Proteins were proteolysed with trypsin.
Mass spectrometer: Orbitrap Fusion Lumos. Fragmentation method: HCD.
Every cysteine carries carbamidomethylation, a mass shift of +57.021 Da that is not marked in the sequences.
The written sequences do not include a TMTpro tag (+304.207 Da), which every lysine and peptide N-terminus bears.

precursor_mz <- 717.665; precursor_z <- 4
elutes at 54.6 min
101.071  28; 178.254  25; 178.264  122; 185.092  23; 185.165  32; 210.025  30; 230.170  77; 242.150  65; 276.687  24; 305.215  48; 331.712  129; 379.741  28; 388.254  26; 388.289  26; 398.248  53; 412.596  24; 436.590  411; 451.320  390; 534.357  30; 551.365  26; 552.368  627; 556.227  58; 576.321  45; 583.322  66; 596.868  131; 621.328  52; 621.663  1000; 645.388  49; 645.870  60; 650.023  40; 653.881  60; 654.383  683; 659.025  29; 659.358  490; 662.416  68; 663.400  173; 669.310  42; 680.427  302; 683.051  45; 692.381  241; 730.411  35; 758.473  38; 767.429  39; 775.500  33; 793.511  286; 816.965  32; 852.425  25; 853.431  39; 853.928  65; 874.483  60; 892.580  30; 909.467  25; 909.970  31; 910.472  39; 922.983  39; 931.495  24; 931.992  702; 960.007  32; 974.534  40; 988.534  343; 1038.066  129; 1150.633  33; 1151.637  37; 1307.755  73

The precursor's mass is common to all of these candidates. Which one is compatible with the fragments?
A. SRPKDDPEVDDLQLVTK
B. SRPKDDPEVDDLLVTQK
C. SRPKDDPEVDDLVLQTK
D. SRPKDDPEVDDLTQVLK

The peptide is SRPKDDPEVDDLVLQTK (C).

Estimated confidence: firm
Assigned peaks: Imm-Q 101.071, internal LQ 242.150, y2^2 276.687, intact tag 305.215, y3-H2O^2 331.712, y4-H2O^2 388.254, b5^3 398.248, b6^3 436.590, y1 451.320, y2-H2O 534.357, y2 552.368, internal PEVDD 556.227, b10^3 583.322, b5^2 596.868, b11^3 621.663, internal PKD 645.388, b6-NH3^2 645.870, b6^2 654.383, b12^3 659.358, y3-H2O 662.416, y3-NH3 663.400, internal PEVDDL 669.310, y3 680.427, b13^3 692.381, b8^2 767.429, y4-H2O 775.500, y4 793.511, b9^2 816.965, b10^2 874.483, y5 892.580, b11-H2O^2 922.983, b11^2 931.992, b12^2 988.534, b13^2 1038.066, y15-H2O^2 1151.637, b6 1307.755